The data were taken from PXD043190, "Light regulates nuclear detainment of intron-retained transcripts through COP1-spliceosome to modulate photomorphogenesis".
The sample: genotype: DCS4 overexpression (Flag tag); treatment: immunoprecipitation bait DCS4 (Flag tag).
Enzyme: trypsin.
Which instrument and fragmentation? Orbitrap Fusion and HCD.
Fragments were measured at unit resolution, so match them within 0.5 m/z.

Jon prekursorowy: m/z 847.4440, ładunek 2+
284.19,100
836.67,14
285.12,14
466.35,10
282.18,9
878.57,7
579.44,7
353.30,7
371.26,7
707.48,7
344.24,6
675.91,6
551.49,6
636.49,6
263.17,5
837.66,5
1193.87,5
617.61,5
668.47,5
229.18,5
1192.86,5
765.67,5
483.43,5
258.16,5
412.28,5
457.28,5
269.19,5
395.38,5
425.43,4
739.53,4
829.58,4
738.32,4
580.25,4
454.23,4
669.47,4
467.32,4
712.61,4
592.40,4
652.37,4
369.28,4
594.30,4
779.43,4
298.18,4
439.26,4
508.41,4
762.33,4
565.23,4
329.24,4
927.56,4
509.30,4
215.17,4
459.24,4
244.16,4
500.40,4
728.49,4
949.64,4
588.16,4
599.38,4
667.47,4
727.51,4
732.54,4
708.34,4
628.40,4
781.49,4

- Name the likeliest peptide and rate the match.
  APIAILGAEIDQMSPPA (confidence 0.99)

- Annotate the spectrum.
  284.19 [y3], 836.67 [b9], 466.35 [b5], 282.18 [b3], 579.44 [b6], 353.30 [b4], 371.26 [y4], 707.48 [b8], 551.49 [a6], 636.49 [b7], 837.66 [b9 isotope], 1192.86 [b12], 467.32 [b5 isotope], 949.64 [b10], 708.34 [b8 isotope]

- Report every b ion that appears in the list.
  b3, b4, b5, b6, b7, b8, b9, b10 and b12.